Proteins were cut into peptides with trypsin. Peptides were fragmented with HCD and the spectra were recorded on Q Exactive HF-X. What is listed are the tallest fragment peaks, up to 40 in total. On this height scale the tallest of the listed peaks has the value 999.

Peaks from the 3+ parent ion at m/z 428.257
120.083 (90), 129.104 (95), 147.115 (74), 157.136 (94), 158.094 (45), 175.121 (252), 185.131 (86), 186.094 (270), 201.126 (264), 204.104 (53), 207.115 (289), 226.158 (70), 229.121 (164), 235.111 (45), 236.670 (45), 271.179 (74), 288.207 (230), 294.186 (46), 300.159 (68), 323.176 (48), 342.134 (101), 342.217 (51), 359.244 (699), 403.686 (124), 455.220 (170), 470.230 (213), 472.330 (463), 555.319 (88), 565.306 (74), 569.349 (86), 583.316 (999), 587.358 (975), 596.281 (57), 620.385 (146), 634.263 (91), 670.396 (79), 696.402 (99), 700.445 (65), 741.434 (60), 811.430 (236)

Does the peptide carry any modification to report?
No modification to report.

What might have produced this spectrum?
#1 KPDELIDLALR	0.99

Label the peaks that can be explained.
y_1 (175.121) | y_2 (288.207) | y_3 (359.244) | y_4 (472.330) | y_4^2+ (236.670) | y_5 (587.358) | y_5^2+ (294.186) | y_6 (700.445) | b_2 (226.158) | b_4 (470.230) | b_5 (583.316) | b_6 (696.402) | b_7 (811.430) | y_1-NH3 (158.094) | y_2-NH3 (271.179) | y_3-NH3 (342.217) | y_5-H2O (569.349) | b_3-H2O (323.176) | b_5-H2O (565.306) | a_5 (555.319) | internal-LA-CO (157.136) | internal-LA (185.131) | internal-ID-CO (201.126) | internal-ID (229.121) | internal-DLA (300.159) | internal-PDE (342.134) | internal-PDEL (455.220)

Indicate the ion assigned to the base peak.
m/z 583.316 is due to b_5, that is, the first 5 residues (KPDEL), charge 1+.

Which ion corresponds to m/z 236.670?
m/z 236.670 is assigned as y_4^2+, that is, the last 4 residues (LALR), charge 2+.

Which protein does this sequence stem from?
Fructose-specific PTS transporter subunit EIIC (KII88_03455, A0AB35FY79, Leuconostoc gelidum), residues 250 to 260 (not unique: other genes encoding it, 2).